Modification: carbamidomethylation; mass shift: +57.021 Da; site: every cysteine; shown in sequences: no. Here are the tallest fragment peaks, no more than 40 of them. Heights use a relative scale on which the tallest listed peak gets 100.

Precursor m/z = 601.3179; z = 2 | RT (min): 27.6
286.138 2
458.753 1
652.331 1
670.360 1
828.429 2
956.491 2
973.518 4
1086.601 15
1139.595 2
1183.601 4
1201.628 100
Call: DIGAGTNEIRR
Reliability: highly likely
Modified residues: none
Formula: C48H84N18O18
Monoisotopic mass: 1200.6211 Da
Explained intensity: 95%
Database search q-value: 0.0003
Source protein: Isovaleryl-CoA dehydrogenase, mitochondrial (CCNA_02254, A0A0H3C9D3)
Residues: 366-376
Peptide ends: one end was not made by the enzyme
Fragment matches:
- y8++, 458.753
- y9+ +G, 973.518
- y10+ +I, 1086.601
- b3+ +DIG, 286.138
- y5-NH3+, 670.360
- y7-NH3+, 828.429
- y9-NH3+, 956.491
- prec+, 1201.628

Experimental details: Derived from Caulobacter vibrioides NA1000. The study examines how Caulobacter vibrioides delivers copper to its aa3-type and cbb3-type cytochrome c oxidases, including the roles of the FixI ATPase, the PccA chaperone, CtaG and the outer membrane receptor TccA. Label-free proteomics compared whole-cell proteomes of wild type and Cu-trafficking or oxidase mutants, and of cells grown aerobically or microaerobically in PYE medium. Experimental condition: strain: NA1000; material: whole cells. Proteolytic enzyme: trypsin. Mass spectrometer used: timsTOF Pro.